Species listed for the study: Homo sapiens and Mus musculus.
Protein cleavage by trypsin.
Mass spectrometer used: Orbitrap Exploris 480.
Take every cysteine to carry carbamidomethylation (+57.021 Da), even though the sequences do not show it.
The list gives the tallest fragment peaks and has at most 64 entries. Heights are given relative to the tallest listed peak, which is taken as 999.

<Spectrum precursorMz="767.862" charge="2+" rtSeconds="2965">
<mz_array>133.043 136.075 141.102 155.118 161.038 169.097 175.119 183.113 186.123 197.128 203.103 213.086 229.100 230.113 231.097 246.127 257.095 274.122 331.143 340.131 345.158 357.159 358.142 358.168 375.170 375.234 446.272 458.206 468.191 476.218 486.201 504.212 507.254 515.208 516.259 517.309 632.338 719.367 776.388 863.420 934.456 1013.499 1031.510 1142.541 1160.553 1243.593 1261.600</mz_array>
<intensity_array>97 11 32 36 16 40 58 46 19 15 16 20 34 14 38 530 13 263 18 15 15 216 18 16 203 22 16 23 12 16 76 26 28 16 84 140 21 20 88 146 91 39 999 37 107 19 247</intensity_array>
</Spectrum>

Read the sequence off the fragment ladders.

Precursor m/z 767.862 at 2+ works out to 1533.709 Da neutral mass.

The y-ion series, read from the C-terminus, with a start of 19.018 (water plus a proton):
y1 175.119: +156.101 = R
y3 375.234: +200.115 = a mass that would fit L/I + S, or T + V
y4 446.272: +71.038 = A
y5 517.309: +71.037 = A
y6 632.338: +115.029 = D
y7 719.367: +87.029 = S
y8 776.388: +57.021 = G
y9 863.420: +87.032 = S
y10 934.456: +71.036 = A
y11 1031.510: +97.054 = P
y12 1160.553: +129.043 = E
y13 1261.600: +101.047 = T
Between the last y ion and the whole peptide (MH+): 273.12 = a mass that would fit C(+57.02) + L/I, or S + W

b series, N-terminal residue first, counted from a proton (1.007):
b2 274.122: +273.115 = a mass that would fit C(+57.02) + L/I, or S + W
b3 375.170: +101.048 = T
b4 504.212: +129.042 = E

Partial sequence: [273.115]TEPASGSDAA[200.115]R.

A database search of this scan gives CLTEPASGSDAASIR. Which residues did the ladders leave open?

The gap of 273.115 is C[Carbamidomethyl]L, calculated 273.115.
The gap of 200.115 is SI, calculated 200.116.
Total: 1533.709 Da calculated, 1533.709 Da from the precursor.

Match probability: 99%
Labelled peaks:
1031.510: y(11)
246.127: a(2)
274.122: b(2)
1261.600: y(13)
357.159: b(3)-H2O
375.170: b(3)
863.420: y(9)
517.309: y(5)
1160.553: y(12)
133.043: a(1)
934.456: y(10)
776.388: y(8)
516.259: y(11)^2
486.201: b(4)-H2O
175.119: y(1)
169.097: PA internal
1013.499: y(11)-H2O
231.097: TE internal
1142.541: y(12)-H2O
141.102: PA-CO internal
507.254: y(11)-H2O^2
504.212: b(4)
375.234: y(3)
632.338: y(6)
719.367: y(7)
213.086: TE-H2O internal
1243.593: y(13)-H2O
515.208: PASGSD internal
203.103: TE-CO internal
446.272: y(4)
476.218: a(4)
230.113: AAS internal